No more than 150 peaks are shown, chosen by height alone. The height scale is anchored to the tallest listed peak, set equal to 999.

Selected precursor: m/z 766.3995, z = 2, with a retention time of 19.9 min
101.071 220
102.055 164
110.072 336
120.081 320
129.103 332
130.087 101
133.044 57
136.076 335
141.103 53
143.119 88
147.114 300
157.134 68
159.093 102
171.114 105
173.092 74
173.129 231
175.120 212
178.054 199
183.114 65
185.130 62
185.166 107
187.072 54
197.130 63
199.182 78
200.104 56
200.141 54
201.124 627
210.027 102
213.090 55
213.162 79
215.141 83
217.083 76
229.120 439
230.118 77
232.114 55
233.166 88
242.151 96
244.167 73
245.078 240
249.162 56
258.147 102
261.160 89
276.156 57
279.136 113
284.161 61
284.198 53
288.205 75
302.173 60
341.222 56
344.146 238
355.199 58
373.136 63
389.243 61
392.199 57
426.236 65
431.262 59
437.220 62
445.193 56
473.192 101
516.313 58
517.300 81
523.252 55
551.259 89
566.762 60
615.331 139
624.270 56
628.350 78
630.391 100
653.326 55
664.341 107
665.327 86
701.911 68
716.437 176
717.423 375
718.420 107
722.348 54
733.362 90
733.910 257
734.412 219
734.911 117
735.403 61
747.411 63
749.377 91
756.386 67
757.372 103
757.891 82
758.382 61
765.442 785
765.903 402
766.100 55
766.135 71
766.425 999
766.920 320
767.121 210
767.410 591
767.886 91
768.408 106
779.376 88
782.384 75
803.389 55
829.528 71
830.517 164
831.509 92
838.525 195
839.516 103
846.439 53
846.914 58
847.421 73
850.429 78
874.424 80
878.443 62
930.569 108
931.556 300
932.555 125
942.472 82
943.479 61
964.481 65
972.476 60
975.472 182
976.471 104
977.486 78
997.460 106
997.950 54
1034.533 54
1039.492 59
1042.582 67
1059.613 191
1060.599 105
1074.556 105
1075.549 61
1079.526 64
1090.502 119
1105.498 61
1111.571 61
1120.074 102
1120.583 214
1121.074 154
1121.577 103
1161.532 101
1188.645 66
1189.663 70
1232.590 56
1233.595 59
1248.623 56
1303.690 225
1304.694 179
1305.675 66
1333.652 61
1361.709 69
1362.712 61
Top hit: VEDEQTLSLQLQ[Deamidated]K
Certainty: very likely
Modified residues: deamidation on Q12
Calculated monoisotopic mass: 1530.7777 Da
Precursor mass error: +4.4 ppm
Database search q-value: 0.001
Observed mass: 1530.784 Da
Fragment ions: 101.071 -> imm(Q) | 102.055 -> imm(E) | 129.103 -> y1-H2O | 130.087 -> y1-NH3 | 147.114 -> y1 | 201.124 -> a2 | 229.120 -> b2 | 258.147 -> y2-H2O | 276.156 -> y2 | 284.161 -> int(TLS-H2O) | 302.173 -> int(TLS) | 344.146 -> b3 | 373.136 -> int(DEQ) | 389.243 -> y3 | 445.193 -> a4 | 473.192 -> b4 | 517.300 -> y4 | 630.391 -> y5 | 717.423 -> y6 | 718.420 -> y6 isotope | 757.891 -> precursor-NH3 2+ | 830.517 -> y7 | 931.556 -> y8 | 932.555 -> y8 isotope | 1042.582 -> y9-NH3 | 1059.613 -> y9 | 1188.645 -> y10 | 1303.690 -> y11 | 1304.694 -> y11 isotope

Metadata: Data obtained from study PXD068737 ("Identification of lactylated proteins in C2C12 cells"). Species: Mus musculus. Sample conditions: strain: C2C12; material: cells; treatment: lactate; dose: 50 mM; extract: anti-lactyl-lysine immunoprecipitation. Digest: trypsin. Instrument: Orbitrap Exploris 480, HCD.